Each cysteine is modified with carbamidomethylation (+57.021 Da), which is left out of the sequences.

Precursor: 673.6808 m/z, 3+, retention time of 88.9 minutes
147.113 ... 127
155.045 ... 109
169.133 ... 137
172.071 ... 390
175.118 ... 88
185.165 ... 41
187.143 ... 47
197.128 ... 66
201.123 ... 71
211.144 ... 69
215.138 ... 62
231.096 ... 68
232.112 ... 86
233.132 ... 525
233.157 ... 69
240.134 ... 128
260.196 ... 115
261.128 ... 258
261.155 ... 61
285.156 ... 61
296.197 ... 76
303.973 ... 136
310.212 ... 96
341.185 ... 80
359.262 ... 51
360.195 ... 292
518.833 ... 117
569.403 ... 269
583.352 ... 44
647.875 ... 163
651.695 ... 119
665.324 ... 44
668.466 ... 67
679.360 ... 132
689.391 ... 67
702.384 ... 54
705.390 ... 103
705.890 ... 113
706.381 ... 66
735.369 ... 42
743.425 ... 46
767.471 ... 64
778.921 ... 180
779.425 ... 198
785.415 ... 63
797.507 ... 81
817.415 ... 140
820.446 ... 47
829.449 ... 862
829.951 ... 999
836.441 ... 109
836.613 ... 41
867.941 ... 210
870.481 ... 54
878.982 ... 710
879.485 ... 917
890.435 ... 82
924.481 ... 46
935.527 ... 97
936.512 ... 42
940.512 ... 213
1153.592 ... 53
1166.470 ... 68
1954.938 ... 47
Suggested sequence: GNITFEHM[Oxidation]FEEVPIVIK
Assignment confidence: 99%
Alternatives: none
Molecular formula: C93H143N21O27S | Bonds covered: 10 of 16 | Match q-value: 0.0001 | From protein: Eukaryotic translation initiation factor 3 subunit H (EIF3H, Q56JZ5) | Location: 190-206 | Measured neutral mass: 2018.021 Da | Residues whose order the peaks leave open: G1-N2, F5-E6, H7-E10, P13-I14
Annotated peaks:
147.113 ... 127 (y1)
155.045 ... 109 (b2-NH3)
169.133 ... 137 (unknown)
172.071 ... 390 (b2)
175.118 ... 88 (unknown)
185.165 ... 41 (unknown)
187.143 ... 47 (unknown)
197.128 ... 66 (unknown)
201.123 ... 71 (unknown)
211.144 ... 69 (unknown)
215.138 ... 62 (unknown)
231.096 ... 68 (unknown)
232.112 ... 86 (unknown)
233.132 ... 525 (unknown)
233.157 ... 69 (unknown)
240.134 ... 128 (unknown)
260.196 ... 115 (y2)
261.128 ... 258 (unknown)
261.155 ... 61 (unknown)
285.156 ... 61 (b3)
296.197 ... 76 (unknown)
303.973 ... 136 (unknown)
310.212 ... 96 (unknown)
341.185 ... 80 (unknown)
359.262 ... 51 (y3)
360.195 ... 292 (unknown)
518.833 ... 117 (unknown)
569.403 ... 269 (y5)
583.352 ... 44 (unknown)
647.875 ... 163 (unknown)
651.695 ... 119 (unknown)
665.324 ... 44 (unknown)
668.466 ... 67 (y6)
679.360 ... 132 (y11++)
689.391 ... 67 (unknown)
702.384 ... 54 (unknown)
705.390 ... 103 (unknown)
705.890 ... 113 (unknown)
706.381 ... 66 (unknown)
735.369 ... 42 (y12-NH3++)
743.425 ... 46 (unknown)
767.471 ... 64 (unknown)
778.921 ... 180 (unknown)
779.425 ... 198 (unknown)
785.415 ... 63 (y13-CH4SO++)
797.507 ... 81 (y7)
817.415 ... 140 (y13++)
820.446 ... 47 (unknown)
829.449 ... 862 (unknown)
829.951 ... 999 (unknown)
836.441 ... 109 (unknown)
836.613 ... 41 (unknown)
867.941 ... 210 (y14++)
870.481 ... 54 (unknown)
878.982 ... 710 (unknown)
879.485 ... 917 (unknown)
890.435 ... 82 (unknown)
924.481 ... 46 (y15++)
935.527 ... 97 (unknown)
936.512 ... 42 (unknown)
940.512 ... 213 (unknown)
1153.592 ... 53 (unknown)
1166.470 ... 68 (unknown)
1954.938 ... 47 (unknown)

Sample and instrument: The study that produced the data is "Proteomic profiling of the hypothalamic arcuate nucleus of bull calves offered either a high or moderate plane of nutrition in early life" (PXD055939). The biological material was derived from Bos taurus. Conditions of this sample: material: hypothalamic arcuate nucleus. Digestion enzyme: trypsin. How were the spectra acquired? On Q Exactive HF, using HCD.